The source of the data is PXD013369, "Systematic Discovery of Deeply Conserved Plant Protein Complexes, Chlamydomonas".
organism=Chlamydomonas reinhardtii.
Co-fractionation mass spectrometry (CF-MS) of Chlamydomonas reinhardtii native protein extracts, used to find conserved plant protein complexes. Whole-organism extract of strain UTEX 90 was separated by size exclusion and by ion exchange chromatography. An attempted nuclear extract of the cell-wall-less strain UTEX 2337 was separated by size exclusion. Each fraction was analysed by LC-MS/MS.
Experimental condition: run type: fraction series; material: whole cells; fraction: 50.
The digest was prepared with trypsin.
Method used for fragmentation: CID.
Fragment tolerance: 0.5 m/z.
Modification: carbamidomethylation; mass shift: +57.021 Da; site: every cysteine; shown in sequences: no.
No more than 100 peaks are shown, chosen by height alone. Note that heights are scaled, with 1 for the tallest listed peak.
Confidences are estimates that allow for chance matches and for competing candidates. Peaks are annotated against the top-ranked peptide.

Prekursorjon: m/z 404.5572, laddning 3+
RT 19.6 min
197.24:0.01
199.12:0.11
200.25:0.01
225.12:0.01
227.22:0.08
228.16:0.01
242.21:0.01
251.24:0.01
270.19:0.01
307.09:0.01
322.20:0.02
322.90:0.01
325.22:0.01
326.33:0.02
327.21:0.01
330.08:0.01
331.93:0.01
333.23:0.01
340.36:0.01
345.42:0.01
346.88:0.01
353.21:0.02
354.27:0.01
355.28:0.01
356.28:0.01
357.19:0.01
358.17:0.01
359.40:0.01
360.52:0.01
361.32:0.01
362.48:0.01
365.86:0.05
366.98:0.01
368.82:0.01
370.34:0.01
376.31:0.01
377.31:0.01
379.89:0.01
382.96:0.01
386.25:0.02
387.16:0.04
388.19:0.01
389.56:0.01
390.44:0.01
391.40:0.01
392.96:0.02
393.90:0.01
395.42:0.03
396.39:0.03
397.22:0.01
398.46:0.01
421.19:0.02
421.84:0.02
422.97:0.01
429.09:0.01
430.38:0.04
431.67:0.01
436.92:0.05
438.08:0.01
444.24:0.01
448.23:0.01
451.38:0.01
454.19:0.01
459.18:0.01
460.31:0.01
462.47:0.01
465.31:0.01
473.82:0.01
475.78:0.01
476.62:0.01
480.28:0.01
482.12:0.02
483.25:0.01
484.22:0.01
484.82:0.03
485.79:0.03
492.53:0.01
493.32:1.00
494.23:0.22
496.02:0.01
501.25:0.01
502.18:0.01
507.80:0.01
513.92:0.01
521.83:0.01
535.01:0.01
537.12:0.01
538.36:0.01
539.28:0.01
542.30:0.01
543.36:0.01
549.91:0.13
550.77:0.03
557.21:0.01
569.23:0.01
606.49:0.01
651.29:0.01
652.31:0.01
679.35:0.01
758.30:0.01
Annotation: 199.12 a2, 227.22 b2, 436.92 y7^2, 493.32 y8^2, 549.91 y9^2
Sequence: IIINSNIHCK
Est. probability: 90%
Chemical formula: C52H90N16O15S
Monoisotopic mass: 1210.6492 Da
Precursor error: +0.4 ppm
Bond coverage: 3 of 9